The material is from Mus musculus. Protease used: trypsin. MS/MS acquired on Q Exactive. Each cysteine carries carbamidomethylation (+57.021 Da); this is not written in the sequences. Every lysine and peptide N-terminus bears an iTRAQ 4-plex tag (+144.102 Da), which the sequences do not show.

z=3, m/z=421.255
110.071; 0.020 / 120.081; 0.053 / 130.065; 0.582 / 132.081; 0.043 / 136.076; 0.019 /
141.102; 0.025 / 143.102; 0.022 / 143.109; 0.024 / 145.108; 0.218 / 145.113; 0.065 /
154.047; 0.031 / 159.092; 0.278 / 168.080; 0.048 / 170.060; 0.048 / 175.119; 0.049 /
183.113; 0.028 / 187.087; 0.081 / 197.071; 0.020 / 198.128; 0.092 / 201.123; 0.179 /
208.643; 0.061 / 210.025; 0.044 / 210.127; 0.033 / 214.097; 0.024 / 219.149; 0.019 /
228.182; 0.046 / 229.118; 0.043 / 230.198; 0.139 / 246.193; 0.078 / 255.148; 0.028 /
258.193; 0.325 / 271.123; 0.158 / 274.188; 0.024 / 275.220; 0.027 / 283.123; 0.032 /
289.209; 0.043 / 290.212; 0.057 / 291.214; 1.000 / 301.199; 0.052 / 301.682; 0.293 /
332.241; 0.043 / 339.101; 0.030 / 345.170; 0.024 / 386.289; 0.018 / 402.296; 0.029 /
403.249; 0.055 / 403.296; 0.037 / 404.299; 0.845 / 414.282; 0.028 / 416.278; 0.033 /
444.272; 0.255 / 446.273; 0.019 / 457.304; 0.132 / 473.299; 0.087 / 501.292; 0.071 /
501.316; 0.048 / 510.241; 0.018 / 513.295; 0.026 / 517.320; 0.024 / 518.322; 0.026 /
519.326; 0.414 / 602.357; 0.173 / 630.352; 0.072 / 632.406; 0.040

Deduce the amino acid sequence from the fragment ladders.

For the precursor at m/z 421.255 in charge state 3+, the neutral mass is 1260.743 Da.

We read the y series from the C-terminus, starting from water plus a proton (19.018):
y1 291.214: +272.196 = K(+144.10)
y2 404.299: +113.085 = L/I
y3 519.326: +115.027 = D
y4 632.406: +113.080 = L/I
Last y ion to whole peptide (MH+): 629.34 = an unassigned stretch

b series | from N-terminus | start H+ (1.007):
b1 258.193: +257.186 = L/I with the terminal +144.10
b2 444.272: +186.079 = W
b3 630.352: +186.080 = W

Peptide matched to the spectrum: LWWLDLK, computed mass 1260.747 Da. These steps cannot tell L from I.

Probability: 0.99
Peak assignments: 145.11 intact tag, 159.09 imm W, 201.12 internal LD-CO, 229.12 internal LD, 230.20 a1, 258.19 b1, 274.19 y1-NH3, 291.21 y1, 386.29 y2-H2O, 404.30 y2, 416.28 a2, 444.27 b2, 501.32 y3-H2O, 519.33 y3, 602.36 a3, 630.35 b3, 632.41 y4